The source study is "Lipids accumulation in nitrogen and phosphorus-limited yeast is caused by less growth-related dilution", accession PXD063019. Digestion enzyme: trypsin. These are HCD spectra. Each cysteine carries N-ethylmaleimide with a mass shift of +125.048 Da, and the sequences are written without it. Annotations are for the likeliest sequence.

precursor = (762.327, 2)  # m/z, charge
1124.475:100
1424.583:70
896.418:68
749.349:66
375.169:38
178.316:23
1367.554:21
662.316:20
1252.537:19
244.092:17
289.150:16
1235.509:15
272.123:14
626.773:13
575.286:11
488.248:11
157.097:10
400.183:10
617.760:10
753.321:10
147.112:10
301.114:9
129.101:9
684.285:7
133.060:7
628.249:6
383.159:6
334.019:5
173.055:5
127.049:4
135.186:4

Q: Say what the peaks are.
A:
ion	m/z
y1	147.112
y2	375.169
y3	488.248
y4	575.286
y5	662.316
y6	749.349
y7	896.418
y8	1124.475
y9	1252.537
y9(2+)	626.773
y10	1367.554
y10(2+)	684.285
y11	1424.583
b2	157.097
b3	272.123
b4	400.183
y9-NH3	1235.509
y9-H2O(2+)	617.760
b4-NH3	383.159
a2	129.101
parent-H2O(2+)	753.321
internal GD	173.055
internal DQ	244.092
internal GDQ	301.114

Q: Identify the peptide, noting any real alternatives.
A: VGDQCFSSSICK - 0.99

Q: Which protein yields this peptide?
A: Plasma membrane ATPase (Rt10032_c17g5871, A0A511KQR0, Rhodotorula toruloides), residues 269 to 280 (shared; other genes: 2).

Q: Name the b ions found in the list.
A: b2, b3 and b4.

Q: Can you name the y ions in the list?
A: y1, y2, y3, y4, y5, y6, y7, y8, y9, y10 and y11.

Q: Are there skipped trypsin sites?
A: None.